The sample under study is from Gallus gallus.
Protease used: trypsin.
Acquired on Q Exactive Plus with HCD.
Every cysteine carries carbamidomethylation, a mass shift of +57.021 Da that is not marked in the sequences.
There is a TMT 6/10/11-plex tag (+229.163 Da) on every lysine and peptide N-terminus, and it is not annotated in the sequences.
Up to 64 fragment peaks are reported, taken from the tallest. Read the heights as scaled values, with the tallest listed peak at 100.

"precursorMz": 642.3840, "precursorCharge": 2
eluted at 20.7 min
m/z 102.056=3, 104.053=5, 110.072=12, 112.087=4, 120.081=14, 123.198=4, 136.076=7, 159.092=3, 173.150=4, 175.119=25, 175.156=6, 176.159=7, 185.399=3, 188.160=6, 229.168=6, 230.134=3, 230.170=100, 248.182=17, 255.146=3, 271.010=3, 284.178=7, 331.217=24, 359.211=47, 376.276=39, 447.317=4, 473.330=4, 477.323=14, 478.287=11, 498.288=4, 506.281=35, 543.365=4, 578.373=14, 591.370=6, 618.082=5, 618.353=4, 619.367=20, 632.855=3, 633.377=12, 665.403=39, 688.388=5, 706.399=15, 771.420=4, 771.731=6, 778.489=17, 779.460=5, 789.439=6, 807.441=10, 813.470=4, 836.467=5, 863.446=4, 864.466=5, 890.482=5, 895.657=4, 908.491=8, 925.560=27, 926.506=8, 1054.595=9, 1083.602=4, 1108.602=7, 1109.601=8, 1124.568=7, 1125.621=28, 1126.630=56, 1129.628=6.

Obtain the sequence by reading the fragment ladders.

With m/z 642.3840 and charge 2+, the precursor has a neutral mass of 1282.753 Da.

Series: y; read from: C-terminus; start: water plus a proton (19.018):
y1 376.276: +357.258 = K(+229.16)
y2 477.323: +101.047 = T
y3 578.373: +101.050 = T
y4 665.403: +87.030 = S
y5 778.489: +113.086 = L/I
y6 925.560: +147.071 = F
The whole peptide (MH+) lies 358.20 above the last y ion, matching E with the terminal +229.16

The b ladder begins at 1.007 (a proton) and is read from the N-terminus:
b1 359.211: +358.204 = E with the terminal +229.16
b2 506.281: +147.070 = F
b3 619.367: +113.086 = L/I
b4 706.399: +87.032 = S
b5 807.441: +101.042 = T
b6 908.491: +101.050 = T
The gap from the last b ion to the whole peptide (MH+, less water) is 357.26, which corresponds to K(+229.16)

For the matched peptide, EFLSTTK, the calculated mass is 1282.754 Da. The mass differences alone cannot distinguish L from I.

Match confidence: secure, 99%
Peak assignments:
ion	m/z
y_1	376.276
y_2	477.323
y_3	578.373
y_4	665.403
y_5	778.489
y_6	925.560
b_1	359.211
b_2	506.281
b_3	619.367
b_4	706.399
b_5	807.441
b_6	908.491
b_4-H2O	688.388
b_5-H2O	789.439
b_6-H2O	890.482
a_1	331.217
a_2	478.287
a_3	591.370
parent-H2O++	633.377
imm(E)	102.056
imm(F)	120.081
cleaved tag	230.170